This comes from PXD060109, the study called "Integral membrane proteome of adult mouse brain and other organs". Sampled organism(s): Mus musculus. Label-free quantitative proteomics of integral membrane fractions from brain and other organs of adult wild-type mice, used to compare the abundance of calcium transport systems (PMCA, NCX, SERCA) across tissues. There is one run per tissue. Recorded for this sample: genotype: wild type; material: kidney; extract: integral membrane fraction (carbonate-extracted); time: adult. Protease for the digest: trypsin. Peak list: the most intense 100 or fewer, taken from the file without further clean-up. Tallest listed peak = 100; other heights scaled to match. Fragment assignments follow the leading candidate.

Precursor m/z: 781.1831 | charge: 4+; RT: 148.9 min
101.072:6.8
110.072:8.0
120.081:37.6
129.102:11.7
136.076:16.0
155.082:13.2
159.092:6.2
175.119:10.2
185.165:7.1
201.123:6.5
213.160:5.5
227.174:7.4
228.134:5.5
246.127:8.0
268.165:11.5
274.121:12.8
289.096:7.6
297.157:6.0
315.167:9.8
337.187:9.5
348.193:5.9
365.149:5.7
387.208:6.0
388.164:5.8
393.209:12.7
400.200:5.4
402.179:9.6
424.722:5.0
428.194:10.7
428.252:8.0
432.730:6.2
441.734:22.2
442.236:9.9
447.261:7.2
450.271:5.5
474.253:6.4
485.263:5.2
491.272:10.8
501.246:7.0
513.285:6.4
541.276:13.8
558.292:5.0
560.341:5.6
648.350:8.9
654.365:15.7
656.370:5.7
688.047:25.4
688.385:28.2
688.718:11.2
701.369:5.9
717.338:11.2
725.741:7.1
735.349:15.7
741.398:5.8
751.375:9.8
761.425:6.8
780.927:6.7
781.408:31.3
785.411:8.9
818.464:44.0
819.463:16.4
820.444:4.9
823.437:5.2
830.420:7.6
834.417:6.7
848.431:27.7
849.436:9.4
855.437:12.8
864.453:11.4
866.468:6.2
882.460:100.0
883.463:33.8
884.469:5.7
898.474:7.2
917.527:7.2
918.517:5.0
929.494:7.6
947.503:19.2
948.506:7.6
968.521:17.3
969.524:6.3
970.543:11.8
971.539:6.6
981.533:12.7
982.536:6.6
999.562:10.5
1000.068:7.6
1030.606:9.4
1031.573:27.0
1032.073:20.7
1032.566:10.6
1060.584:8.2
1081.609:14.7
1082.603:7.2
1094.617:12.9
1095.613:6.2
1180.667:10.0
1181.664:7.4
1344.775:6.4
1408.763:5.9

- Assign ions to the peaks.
  101.072 -> Q immonium, 110.072 -> H immonium, 120.081 -> F immonium, 155.082 -> int PG, 175.119 -> y1, 185.165 -> int LV-CO, 201.123 -> int LS, 213.160 -> int LV, 227.174 -> int IL, 228.134 -> int QV, 246.127 -> a2, 268.165 -> int LPG, 274.121 -> b2, 289.096 -> int C[Carbamidomethyl]Q, 297.157 -> int QVS-H2O, 315.167 -> int QVS, 348.193 -> int SFL, 387.208 -> int LC[Carbamidomethyl]I, 388.164 -> int C[Carbamidomethyl]QV, 393.209 -> y7++, 402.179 -> b3, 428.194 -> int PGLC[Carbamidomethyl], 428.252 -> int ILSN, 441.734 -> y8++, 442.236 -> y8++ isotope, 447.261 -> int VSFL, 491.272 -> y9++, 501.246 -> b4, 541.276 -> int PGLC[Carbamidomethyl]I, 648.350 -> y6, 654.365 -> int PGLC[Carbamidomethyl]IL, 688.047 -> y19+++, 688.385 -> y19+++ isotope, 688.718 -> y19+++ 2nd isotope, 717.338 -> b6-H2O, 725.741 -> y20+++, 735.349 -> b6, 761.425 -> y14++, 785.411 -> y7, 818.464 -> y8-CH4SO, 819.463 -> y8-CH4SO isotope, 820.444 -> a7, 830.420 -> b7-H2O, 848.431 -> b7, 849.436 -> b7 isotope, 882.460 -> y8, 883.463 -> y8 isotope, 884.469 -> y8 2nd isotope, 917.527 -> y9-CH4SO, 929.494 -> b8-H2O, 947.503 -> b8, 948.506 -> b8 isotope, 981.533 -> y9, 982.536 -> y9 isotope, 1031.573 -> y19++, 1032.073 -> y19++ isotope, 1032.566 -> y19++ 2nd isotope, 1060.584 -> b9, 1094.617 -> y10, 1095.613 -> y10 isotope, 1344.775 -> y13-CH4SO, 1408.763 -> y13

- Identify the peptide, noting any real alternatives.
  LC[Carbamidomethyl]QVSFLVLPGLC[Carbamidomethyl]ILSNILVPHGM[Oxidation]GVLR (prob. 0.99)

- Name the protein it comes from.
  Solute carrier family 22 (organic anion/cation transporter), member 12 (Slc22a12, A0A0R4J1I9), residues 407 to 434.

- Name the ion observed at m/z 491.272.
  m/z: 491.272 | Ion: y9++ | Description: the last 9 residues (VPHGMGVLR), charge 2+

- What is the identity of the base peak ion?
  The annotation at m/z 882.460 is y8, which stands for the last 8 residues (PHGMGVLR), charge 1+.